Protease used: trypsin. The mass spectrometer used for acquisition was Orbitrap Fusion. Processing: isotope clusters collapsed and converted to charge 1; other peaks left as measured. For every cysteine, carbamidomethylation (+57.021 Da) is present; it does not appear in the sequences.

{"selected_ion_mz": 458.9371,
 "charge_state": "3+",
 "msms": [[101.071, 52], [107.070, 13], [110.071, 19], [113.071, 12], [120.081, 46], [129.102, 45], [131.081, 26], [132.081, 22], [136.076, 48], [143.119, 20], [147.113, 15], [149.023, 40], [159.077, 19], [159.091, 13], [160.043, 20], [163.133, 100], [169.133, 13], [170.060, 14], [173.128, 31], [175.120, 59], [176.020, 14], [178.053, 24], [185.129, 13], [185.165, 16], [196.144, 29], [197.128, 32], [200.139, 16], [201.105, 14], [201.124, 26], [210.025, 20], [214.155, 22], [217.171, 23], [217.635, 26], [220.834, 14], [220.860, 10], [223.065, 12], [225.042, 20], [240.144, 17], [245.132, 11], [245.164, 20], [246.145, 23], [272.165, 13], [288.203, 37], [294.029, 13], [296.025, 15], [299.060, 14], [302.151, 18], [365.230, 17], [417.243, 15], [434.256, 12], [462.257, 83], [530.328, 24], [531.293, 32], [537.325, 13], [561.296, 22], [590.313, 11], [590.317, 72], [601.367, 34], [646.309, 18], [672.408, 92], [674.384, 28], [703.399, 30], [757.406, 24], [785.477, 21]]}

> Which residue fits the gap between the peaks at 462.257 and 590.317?
The two peaks differ by 128.060; this matches glutamine (Q), residue mass 128.059.

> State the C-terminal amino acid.
Arginine [R].

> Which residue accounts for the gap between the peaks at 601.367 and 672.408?
The peaks are 71.041 apart, matching alanine (A) with residue mass 71.037.

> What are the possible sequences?
ARPHQLAALIER (0.99)

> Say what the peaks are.
175.12 -> y(1), 417.24 -> y(3), 530.33 -> y(4), 601.37 -> y(5), 672.41 -> y(6), 785.48 -> y(7), 462.26 -> b(4), 590.32 -> b(5), 703.40 -> b(6), 757.41 -> b(7)-NH3, 101.07 -> imm(Q), 110.07 -> imm(H)

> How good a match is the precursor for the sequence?
The m/z calculates to 458.9370, so the error is +0.2 ppm.